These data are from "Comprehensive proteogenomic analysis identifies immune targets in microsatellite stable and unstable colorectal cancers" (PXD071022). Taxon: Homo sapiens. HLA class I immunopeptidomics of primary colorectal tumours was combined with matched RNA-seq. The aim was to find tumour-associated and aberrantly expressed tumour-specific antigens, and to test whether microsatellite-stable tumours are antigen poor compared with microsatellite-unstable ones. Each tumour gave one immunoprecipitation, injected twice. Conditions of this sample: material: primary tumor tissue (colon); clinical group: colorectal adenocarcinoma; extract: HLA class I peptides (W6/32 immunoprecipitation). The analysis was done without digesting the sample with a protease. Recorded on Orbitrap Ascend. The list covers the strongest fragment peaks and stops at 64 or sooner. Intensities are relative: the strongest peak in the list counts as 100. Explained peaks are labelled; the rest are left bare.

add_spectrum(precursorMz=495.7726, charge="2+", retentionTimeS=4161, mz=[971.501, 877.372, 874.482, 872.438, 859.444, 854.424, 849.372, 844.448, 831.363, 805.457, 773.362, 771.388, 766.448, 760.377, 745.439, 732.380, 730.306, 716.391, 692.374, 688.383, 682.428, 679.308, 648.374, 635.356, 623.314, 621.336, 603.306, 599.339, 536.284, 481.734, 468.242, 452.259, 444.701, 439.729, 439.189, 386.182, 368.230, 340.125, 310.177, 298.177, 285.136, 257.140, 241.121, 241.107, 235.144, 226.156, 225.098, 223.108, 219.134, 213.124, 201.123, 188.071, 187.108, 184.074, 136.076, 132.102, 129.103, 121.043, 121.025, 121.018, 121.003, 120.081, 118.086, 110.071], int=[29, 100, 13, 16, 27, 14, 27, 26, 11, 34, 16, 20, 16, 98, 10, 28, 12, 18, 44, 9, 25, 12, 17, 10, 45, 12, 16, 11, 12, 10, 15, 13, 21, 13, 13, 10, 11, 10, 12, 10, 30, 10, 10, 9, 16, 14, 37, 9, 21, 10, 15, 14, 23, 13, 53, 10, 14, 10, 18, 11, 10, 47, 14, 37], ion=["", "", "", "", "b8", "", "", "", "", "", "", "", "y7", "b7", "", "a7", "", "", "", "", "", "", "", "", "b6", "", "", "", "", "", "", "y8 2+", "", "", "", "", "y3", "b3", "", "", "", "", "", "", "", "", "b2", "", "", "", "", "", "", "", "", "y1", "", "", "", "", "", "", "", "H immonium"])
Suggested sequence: SHDLGLHVL
Reliability: near certain
Modifications: none
Precursor error: +1.2 ppm
Cleavages seen: 6 of 8
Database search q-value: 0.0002
Protein: Pappalysin-1 (PAPPA, Q13219)
Observed mass: 989.531 Da